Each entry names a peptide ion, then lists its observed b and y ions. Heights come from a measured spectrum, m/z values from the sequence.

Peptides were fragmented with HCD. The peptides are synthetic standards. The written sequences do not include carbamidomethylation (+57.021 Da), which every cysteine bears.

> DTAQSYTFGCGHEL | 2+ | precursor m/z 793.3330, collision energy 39
132.102 16 y1
217.082 100 b2
288.119 7 b3
398.203 43 y3
455.225 24 y4
615.255 18 y5
672.277 37 y6
819.345 25 y7
920.393 20 y8
1188.463 9 b11

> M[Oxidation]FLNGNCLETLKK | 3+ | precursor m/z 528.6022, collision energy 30
147.113 100 y1
245.173 11 y4^2
275.208 30 y2
295.111 33 b2
366.237 16 y6^2
388.292 14 y3
408.195 27 b3
446.252 32 y7^2
489.340 49 y4
503.273 16 y8^2
531.784 38 y9^2
579.260 29 b5
588.806 95 y10^2
618.382 94 y5
645.348 68 y11^2
693.302 15 b6
718.882 29 y12^2
731.466 43 y6
891.497 26 y7
1005.540 9 y8
1062.561 12 y9
1176.604 11 y10

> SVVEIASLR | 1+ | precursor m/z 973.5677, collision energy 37
175.119 84 y1
187.108 63 b2
286.176 86 b3
288.203 9 y2
375.235 11 y3
415.219 100 b4
446.272 7 y4
528.303 16 b5
559.356 51 y5

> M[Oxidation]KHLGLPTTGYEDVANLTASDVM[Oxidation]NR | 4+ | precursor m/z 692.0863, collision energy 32
175.119 11 y1
268.136 3 y4^2
276.138 6 b2
289.162 7 y2
292.155 2 b5^2
348.697 4 b6^2
369.166 7 y6^2
397.223 4 b7^2
404.685 4 y7^2
413.197 4 b3
436.197 20 y3
447.747 9 b8^2
455.208 4 y8^2
487.234 3 b13^3
498.271 11 b9^2
520.257 5 b14^3
526.281 7 b4
526.781 13 b10^2
535.266 41 y4
543.936 2 b15^3
583.302 5 b5
608.313 19 b11^2
619.645 3 b17^3
650.293 34 y5
672.834 20 b12^2
696.386 44 b6
730.348 94 b13^2
737.325 100 y6
744.360 49 b21^3
779.882 54 b14^2
808.362 94 y7
815.401 56 b15^2
864.409 8 b24^3
872.422 68 b16^2
873.434 32 y24^3
894.487 6 b8
909.409 76 y8
928.964 11 b17^2
995.534 4 b9
1022.494 9 y9
1136.536 5 y10
1215.619 4 b11

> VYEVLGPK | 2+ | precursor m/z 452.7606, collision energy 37
147.113 9 y1
244.166 56 y2
263.139 9 b2
301.187 100 y3
392.182 15 b3
403.226 1 y7^2
414.271 50 y4
513.340 25 y5
642.382 48 y6
805.445 28 y7

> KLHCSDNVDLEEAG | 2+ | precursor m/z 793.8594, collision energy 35
147.076 14 y2
242.186 5 b2
276.119 3 y3
379.245 15 b3
405.162 1 y4
428.193 19 b7^2
477.727 16 b8^2
535.240 100 b9^2
539.276 7 b4
591.782 20 b10^2
626.308 2 b5
656.304 10 b11^2
720.825 2 b12^2
741.335 8 b6
855.378 14 b7
954.446 13 b8
1069.473 33 b9
1182.557 10 b10
1311.600 4 b11

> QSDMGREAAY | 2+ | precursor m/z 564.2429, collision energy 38
182.081 100 y1
216.098 6 b2
253.118 21 y2
331.125 4 b3
473.706 21 b9^2
609.299 5 y5
666.321 62 y6
797.361 54 y7
804.331 4 b7
875.368 5 b8
912.388 51 y8
946.405 6 b9
999.420 32 y9